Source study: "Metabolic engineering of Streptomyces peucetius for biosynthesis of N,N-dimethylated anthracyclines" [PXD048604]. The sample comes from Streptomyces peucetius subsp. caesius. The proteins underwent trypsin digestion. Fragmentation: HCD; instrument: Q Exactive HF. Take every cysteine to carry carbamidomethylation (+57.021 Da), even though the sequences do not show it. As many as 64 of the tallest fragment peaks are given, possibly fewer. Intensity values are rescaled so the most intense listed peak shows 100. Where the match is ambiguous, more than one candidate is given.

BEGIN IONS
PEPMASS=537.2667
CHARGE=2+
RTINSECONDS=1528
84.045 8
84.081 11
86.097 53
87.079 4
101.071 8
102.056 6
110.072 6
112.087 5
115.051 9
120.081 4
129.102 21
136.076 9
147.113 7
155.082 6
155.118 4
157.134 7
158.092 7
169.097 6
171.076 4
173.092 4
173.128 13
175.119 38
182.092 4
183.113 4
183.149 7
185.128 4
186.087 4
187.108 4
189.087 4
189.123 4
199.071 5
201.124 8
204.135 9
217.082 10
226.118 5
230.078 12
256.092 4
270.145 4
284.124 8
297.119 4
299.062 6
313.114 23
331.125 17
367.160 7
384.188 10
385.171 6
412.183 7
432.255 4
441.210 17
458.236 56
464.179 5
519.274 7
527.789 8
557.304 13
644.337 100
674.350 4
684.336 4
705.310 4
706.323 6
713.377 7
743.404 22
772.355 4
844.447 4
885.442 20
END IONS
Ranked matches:
1. GGDTVSVPGER [firm, 99%]
Matched intensity: 58% | Cleavages seen: 7 of 10 | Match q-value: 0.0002 | Precursor neutral mass: 1072.519 Da | Residues whose order the peaks leave open: P8-E10
Explained peaks: 84.045 (imm E-18), 102.056 (imm E), 112.087 (imm R-17), 115.051 (b2), 155.082 (internal PG), 158.092 (y1-17), 169.097 (internal VS-18), 173.128 (internal TV-28), 175.119 (y1), 183.113 (internal TV-18), 187.108 (internal VS), 189.087 (internal DT-28), 199.071 (internal DT-18), 201.124 (internal TV), 217.082 (internal DT), 230.078 (b3), 284.124 (internal PGE), 313.114 (b4-18), 331.125 (b4), 412.183 (b5-18), 441.210 (y4-17), 458.236 (y4), 557.304 (y5), 644.337 (y6), 743.404 (y7), 844.447 (y8)